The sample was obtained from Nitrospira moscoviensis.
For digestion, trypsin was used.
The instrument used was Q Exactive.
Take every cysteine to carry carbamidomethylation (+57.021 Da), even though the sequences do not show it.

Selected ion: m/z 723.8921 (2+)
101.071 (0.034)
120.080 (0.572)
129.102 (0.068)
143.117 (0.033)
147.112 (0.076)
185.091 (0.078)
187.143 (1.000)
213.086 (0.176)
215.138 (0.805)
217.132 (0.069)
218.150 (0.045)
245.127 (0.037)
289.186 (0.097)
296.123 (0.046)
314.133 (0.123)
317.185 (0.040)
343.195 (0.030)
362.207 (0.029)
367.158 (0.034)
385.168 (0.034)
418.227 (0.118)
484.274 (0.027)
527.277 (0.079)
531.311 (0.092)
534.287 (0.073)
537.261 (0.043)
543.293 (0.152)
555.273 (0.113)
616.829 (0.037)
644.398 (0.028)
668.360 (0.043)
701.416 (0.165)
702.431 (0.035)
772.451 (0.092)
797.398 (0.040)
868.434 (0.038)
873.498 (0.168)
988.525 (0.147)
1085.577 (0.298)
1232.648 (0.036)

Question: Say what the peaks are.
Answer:
147.11  y1
218.15  y2
289.19  y3
418.23  y4
531.31  y5
644.40  y6
701.42  y7
772.45  y8
873.50  y9
988.53  y10
1085.58  y11
543.29  y11++
1232.65  y12
616.83  y12++
215.14  b2
362.21  b3
129.10  y1-H2O
534.29  y11-H2O++
187.14  a2
185.09  internal PD-CO
213.09  internal PD
217.13  internal FP-CO
245.13  internal FP
296.12  internal PDT-H2O
314.13  internal PDT
343.20  internal TAGL
385.17  internal PDTA
555.27  internal PDTAGL
120.08  F immonium

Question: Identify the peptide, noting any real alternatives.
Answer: TLFPDTAGLIEAAK, 0.99